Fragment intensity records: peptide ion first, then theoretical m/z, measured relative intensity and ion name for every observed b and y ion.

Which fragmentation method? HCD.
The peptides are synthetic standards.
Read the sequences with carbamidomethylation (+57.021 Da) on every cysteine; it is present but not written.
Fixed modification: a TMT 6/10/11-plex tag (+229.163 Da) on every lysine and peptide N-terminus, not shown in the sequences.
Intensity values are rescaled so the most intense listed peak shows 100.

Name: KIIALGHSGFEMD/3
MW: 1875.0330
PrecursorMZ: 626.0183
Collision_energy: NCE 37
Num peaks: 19
134.045 7 y1
265.085 9 y2
294.218 8 b1 2+
350.760 9 b2 2+
407.302 14 b3 2+
442.820 24 b4 2+
499.362 21 b5 2+
527.873 100 b6 2+
587.428 4 b1
596.403 18 b7 2+
639.919 9 b8 2+
668.429 11 b9 2+
700.512 3 b2
741.964 4 b10 2+
806.485 3 b11 2+
813.596 3 b3
884.633 5 b4
997.717 4 b5
1054.739 10 b6

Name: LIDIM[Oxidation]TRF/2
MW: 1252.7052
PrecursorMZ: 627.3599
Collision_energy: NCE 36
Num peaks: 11
166.086 5 y1
322.187 10 y2
343.254 29 b1
423.235 6 y3
456.338 12 b2
544.820 5 b7 2+
571.365 100 b3
683.354 10 y5
684.449 29 b4
831.485 6 b5
911.466 2 y7

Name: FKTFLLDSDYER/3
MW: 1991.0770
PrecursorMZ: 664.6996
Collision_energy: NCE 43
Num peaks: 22
175.119 86 y1
304.162 6 y2
367.752 12 b2 2+
377.239 19 b1
418.276 28 b3 2+
467.225 100 y3
491.810 55 b4 2+
548.352 36 b5 2+
582.252 4 y4
604.894 11 b6 2+
662.407 36 b7 2+
669.284 65 y5
705.924 5 b8 2+
734.497 3 b2
763.437 24 b9 2+
784.311 12 y6
835.544 3 b3
897.395 10 y7
982.613 2 b4
1010.479 7 y8
1157.547 4 y9
1258.595 5 y10

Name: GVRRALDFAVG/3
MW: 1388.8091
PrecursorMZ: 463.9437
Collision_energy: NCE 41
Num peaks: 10
175.108 6 y2
287.192 1 b1
349.735 3 b4 2+
385.253 2 b5 2+
386.260 2 b2
441.795 12 b6 2+
499.309 100 b7 2+
542.361 2 b3
572.843 17 b8 2+
608.362 3 b9 2+